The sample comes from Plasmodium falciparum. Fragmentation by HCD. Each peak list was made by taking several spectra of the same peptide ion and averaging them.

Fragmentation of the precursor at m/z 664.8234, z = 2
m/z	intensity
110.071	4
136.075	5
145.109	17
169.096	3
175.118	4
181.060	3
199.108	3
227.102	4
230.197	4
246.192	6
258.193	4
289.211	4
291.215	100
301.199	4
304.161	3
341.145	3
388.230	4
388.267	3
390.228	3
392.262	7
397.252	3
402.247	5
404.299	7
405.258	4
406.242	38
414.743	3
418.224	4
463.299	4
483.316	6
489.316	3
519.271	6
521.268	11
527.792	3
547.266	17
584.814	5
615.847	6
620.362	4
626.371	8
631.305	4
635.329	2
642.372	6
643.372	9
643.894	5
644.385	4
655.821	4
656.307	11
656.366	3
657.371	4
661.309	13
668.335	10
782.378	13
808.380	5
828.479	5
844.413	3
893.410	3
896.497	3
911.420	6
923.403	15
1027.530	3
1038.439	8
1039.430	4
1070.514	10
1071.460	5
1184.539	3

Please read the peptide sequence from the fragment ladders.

A precursor at m/z 664.8234 with charge 2+ means a neutral mass of 1327.632 Da.

Here is the y series, read from the C-terminus and starting from water plus a proton (19.018):
y1 291.215: +272.197 = K(+144.10)
y2 406.242: +115.027 = D
y3 521.268: +115.026 = D
y4 668.335: +147.067 = F
y5 782.378: +114.043 = N
y6 911.420: +129.042 = E
y 1071.460: +160.040 = a gap, perhaps C + G
What remains between the final y ion and the whole peptide (MH+)? 257.18 = L/I with the terminal +144.10

The b series is read from the N-terminus and starts from a proton (1.007):
b1 258.193: +257.186 = L/I with the terminal +144.10
b 418.224: +160.031 = a gap, perhaps C + G
b 547.266: +129.042 = E
b 661.309: +114.043 = N
b 808.380: +147.071 = F
b 923.403: +115.023 = D
b 1038.439: +115.036 = D
Remainder from the last b ion to MH+ minus water: 272.19 = K(+144.10)

So far the sequence reads [iTRAQ4plex]-L[gap 160.031]ENFDDK[iTRAQ4plex], with masses in place of the unread parts. L is written for L/I.

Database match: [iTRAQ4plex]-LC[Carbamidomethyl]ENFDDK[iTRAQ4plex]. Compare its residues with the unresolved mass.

Gap 160.031 -> C[Carbamidomethyl] (160.031)
Calculated mass 1327.632 Da; observed 1327.632 Da.

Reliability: confident, 99%
Peak annotations:
m/z 291.215: y1
m/z 406.242: y2
m/z 521.268: y3
m/z 668.335: y4
m/z 782.378: y5
m/z 911.420: y6
m/z 1071.460: y7
m/z 258.193: b1
m/z 418.224: b2
m/z 547.266: b3
m/z 661.309: b4
m/z 808.380: b5
m/z 923.403: b6
m/z 1038.439: b7
m/z 388.230: y2-H2O
m/z 893.410: y6-H2O
m/z 230.197: a1
m/z 390.228: a2
m/z 519.271: a3
m/z 655.821: prec-H2O^2+
m/z 656.307: prec-NH3^2+
m/z 145.109: tag ion
m/z 1039.430: b7 13C